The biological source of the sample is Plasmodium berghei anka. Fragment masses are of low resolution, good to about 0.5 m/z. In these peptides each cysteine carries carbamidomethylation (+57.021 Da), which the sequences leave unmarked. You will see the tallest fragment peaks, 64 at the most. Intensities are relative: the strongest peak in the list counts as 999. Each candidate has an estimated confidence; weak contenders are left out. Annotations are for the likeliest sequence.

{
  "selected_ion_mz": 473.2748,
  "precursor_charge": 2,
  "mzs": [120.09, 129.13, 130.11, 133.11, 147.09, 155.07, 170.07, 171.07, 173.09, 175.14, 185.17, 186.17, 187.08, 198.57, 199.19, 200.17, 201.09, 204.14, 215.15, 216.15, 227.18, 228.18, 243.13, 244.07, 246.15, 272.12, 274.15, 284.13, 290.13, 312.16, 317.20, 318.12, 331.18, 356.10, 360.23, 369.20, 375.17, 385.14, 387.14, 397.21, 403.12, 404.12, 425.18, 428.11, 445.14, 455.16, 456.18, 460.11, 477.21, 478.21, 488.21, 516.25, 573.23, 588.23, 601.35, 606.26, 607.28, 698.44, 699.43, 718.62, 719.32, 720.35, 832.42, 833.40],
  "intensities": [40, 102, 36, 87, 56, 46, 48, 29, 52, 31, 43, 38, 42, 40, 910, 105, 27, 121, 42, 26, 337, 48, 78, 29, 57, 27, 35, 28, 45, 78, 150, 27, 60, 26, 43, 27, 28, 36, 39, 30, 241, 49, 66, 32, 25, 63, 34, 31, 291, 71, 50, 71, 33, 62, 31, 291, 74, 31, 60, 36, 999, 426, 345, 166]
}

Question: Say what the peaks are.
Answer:
y1: 147.09
y2: 204.14
y3: 317.20
y4: 477.21
y5: 606.26
y6: 719.32
y7: 832.42
b2: 227.18
y1-H2O: 129.13
y2-NH3: 187.08
y5-H2O: 588.23
a2: 199.19
a3: 312.16
a5: 601.35
y4 isotope: 478.21
y5 isotope: 607.28
y6 isotope: 720.35
y7 isotope: 833.40

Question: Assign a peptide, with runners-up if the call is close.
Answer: ILLECLGK
Chance of being right: 0.99

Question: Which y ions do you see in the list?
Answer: y1, y2, y3, y4, y5, y6 and y7.

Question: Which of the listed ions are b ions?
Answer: b2.

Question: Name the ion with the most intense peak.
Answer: You are looking at y6 at m/z 719.32, which corresponds to the last 6 residues (LECLGK), charge 1+.